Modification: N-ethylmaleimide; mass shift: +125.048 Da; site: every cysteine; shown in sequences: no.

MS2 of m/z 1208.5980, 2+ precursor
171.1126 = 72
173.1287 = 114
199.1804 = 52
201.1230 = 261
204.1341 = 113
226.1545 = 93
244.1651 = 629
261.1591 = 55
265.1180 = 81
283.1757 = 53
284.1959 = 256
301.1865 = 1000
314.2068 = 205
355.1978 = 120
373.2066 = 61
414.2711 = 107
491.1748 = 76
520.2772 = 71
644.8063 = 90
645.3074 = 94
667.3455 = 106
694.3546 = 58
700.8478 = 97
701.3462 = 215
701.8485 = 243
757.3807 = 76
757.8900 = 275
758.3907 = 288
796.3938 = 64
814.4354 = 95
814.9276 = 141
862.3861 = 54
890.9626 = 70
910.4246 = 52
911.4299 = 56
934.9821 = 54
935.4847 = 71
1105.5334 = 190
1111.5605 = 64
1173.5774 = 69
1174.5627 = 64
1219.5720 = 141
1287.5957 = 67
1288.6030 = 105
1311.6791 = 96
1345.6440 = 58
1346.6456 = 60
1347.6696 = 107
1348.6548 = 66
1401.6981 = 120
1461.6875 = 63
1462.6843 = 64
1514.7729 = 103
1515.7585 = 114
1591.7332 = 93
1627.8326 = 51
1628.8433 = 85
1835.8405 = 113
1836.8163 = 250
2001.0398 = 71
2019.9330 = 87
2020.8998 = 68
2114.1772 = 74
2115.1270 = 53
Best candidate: GLLLSCIEDKNPCIFFEPK
Assignment confidence: 0.99
Elemental formula: C111H170N24O32S2 | Theoretical neutral mass: 2415.1854 Da | Mass error: -1.7 ppm | Share of listed intensity explained: 30% | Backbone bonds with an ion: 12 of 18 | Protein: 2-oxoisovalerate dehydrogenase subunit beta, mitochondrial (Bckdhb, P35738) | Organism: Rattus norvegicus | Observed mass: 2415.181 Da | Residues whose order the peaks leave open: G1-L2, S5-I7, P12-I14, P18-K19
Labelled peaks:
- y2, 244.1651
- y3, 373.2066
- y4, 520.2772
- y5, 667.3455
- y8, 1105.5334
- y9, 1219.5720
- y10, 1347.6696
- y11, 1462.6843
- y12, 1591.7332
- y15, 2019.9330
- b2, 171.1126
- b3, 284.1959
- b11, 1311.6791
- y2-H2O, 226.1545
- y3-H2O, 355.1978
- b6-H2O, 694.3546
- int(LLS), 314.2068

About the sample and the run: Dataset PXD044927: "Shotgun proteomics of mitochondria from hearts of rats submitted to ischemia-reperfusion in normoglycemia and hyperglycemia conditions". In terms of species, the sample is from Rattus norvegicus. Sample details: material: cardiac mitochondria; treatment: ex vivo ischemia-reperfusion; medium: hyperglycemic Krebs-Henseleit buffer. The digesting enzyme was trypsin. The instrument used was Q Exactive HF.